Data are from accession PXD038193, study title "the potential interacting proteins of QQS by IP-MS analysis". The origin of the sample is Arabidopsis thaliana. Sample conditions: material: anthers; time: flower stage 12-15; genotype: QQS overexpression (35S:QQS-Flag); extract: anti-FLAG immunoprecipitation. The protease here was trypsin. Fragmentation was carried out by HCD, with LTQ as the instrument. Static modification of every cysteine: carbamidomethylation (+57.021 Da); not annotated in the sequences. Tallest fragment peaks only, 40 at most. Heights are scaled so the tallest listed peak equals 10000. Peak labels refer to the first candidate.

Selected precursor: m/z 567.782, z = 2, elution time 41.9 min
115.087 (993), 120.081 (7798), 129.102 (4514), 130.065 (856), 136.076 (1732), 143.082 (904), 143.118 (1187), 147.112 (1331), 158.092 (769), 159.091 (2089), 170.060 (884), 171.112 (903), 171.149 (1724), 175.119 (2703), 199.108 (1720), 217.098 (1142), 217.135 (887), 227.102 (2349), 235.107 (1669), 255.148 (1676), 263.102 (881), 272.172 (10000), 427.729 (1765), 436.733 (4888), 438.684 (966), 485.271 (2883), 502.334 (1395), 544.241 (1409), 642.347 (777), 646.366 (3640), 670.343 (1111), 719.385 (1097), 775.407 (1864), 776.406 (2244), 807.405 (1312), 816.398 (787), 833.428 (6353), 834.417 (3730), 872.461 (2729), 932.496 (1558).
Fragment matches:
  175.119 y1 +R
  646.366 y5
  775.407 y6 +E
  872.461 y7 +P
  436.733 y7++
  263.102 b2 +FD
  158.092 y1-NH3
  427.729 y7-H2O++
  235.107 a2
  120.081 imm F
  159.091 imm W
Call: FDPETALWR
Chance of being right: 0.99
Theoretical neutral mass: 1133.5506 Da
Bond coverage: 4 of 8
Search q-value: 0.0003
Residues whose order the peaks leave open: F1-D2, T5-W8